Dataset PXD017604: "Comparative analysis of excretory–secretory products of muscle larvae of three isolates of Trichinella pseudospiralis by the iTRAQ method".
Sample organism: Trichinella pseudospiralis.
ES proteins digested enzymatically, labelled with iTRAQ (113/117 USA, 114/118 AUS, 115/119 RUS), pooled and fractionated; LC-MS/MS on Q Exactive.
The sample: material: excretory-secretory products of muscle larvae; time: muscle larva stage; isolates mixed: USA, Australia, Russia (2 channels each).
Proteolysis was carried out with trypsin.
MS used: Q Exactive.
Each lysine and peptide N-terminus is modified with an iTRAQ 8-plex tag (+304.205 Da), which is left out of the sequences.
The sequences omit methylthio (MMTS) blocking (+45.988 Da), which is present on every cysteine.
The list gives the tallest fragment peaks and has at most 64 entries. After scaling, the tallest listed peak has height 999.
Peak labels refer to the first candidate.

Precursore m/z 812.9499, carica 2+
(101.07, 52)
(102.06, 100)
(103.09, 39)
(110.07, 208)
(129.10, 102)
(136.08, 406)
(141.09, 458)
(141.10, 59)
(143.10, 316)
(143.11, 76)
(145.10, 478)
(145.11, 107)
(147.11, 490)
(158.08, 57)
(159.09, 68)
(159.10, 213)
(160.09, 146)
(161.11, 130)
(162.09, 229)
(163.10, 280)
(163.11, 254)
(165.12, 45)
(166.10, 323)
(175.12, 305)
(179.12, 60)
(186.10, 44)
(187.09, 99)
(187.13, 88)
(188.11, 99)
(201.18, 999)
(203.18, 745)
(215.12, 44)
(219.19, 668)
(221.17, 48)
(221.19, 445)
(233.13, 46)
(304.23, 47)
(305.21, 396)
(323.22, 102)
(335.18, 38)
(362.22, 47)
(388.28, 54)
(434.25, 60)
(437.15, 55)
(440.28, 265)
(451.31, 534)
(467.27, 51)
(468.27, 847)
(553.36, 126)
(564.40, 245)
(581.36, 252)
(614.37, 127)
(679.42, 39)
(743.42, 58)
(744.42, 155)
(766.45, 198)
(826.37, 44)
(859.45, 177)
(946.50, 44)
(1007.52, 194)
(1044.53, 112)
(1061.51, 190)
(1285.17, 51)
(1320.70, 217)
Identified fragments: Imm-Y (136.08), tag ion (305.21), a1 (440.28), y1 (451.31), b1 (468.27), a2 (553.36), y2 (564.40), b2 (581.36), y3 (679.42), b3 (744.42), y4 (766.45), b4 (859.45), y6 (1044.53), b6 (1061.51)
Putative peptide: YIYDSDLK, 99%
Monoisotopic mass: 1623.8969 Da
Error: -7.2 ppm
Cleavages seen: 7 of 7
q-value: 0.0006
Stretches of unproven order: none